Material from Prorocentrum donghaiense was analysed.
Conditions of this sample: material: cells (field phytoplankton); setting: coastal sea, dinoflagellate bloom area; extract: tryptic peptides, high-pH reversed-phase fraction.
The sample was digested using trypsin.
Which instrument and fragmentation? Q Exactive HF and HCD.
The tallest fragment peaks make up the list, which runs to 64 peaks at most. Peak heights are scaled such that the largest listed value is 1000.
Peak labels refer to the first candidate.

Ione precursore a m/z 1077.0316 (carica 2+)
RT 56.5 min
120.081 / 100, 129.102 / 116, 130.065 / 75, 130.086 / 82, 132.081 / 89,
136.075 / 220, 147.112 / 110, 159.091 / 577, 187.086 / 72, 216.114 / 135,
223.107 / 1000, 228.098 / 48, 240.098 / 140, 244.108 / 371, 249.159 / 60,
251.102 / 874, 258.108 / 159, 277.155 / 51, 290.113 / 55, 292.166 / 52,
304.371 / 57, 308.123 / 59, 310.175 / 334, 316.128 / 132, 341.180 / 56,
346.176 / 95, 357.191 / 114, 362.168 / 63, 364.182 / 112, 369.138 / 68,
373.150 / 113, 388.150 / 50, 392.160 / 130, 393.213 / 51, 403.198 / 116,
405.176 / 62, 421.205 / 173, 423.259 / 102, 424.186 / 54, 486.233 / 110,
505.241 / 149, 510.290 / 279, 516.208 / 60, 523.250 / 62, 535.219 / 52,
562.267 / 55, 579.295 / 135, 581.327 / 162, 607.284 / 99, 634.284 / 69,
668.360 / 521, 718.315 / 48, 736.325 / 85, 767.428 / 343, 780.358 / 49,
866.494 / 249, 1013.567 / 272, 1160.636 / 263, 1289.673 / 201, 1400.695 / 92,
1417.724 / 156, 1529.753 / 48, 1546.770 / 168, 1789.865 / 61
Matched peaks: 147.112: y1 +K, 310.175: y2 +Y, 423.259: y3 +L, 510.290: y4 +S, 581.327: y5 +A, 668.360: y6 +S, 767.428: y7 +V, 866.494: y8 +V, 1013.567: y9 +F, 1160.636: y10 +F, 1289.673: y11 +E, 1417.724: y12 +Q, 1546.770: y13 +E, 1789.865: y15 +GW, 251.102: b2 +SY, 364.182: b3 +L, 421.205: b4 +G, 607.284: b5 +W, 736.325: b6 +E, 129.102: y1-H2O, 130.086: y1-NH3, 292.166: y2-H2O, 1400.695: y12-NH3, 1529.753: y13-NH3, 346.176: b3-H2O, 403.198: b4-H2O, 718.315: b6-H2O, 223.107: a2, 393.213: a4, 579.295: a5, 216.114: int(GW-CO), 240.098: int(EQ-H2O), 244.108: int(GW), 249.159: int(YL-CO), 258.108: int(EQ), 277.155: int(YL), 316.128: int(WE), 357.191: int(LGW), 373.150: int(GWE), 405.176: int(QEF), 424.186: int(EFF), 486.233: int(LGWE), 523.250: int(EFFV), 120.081: immonium F, 136.075: immonium Y, 159.091: immonium W
Ranked matches: {"SYLGWEQEFFVVSASLYK": "secure"}
Elemental formula: C104H145N21O29 | Calculated monoisotopic mass: 2152.0517 Da | Precursor error: -1.4 ppm | Backbone bonds with an ion: 16 of 17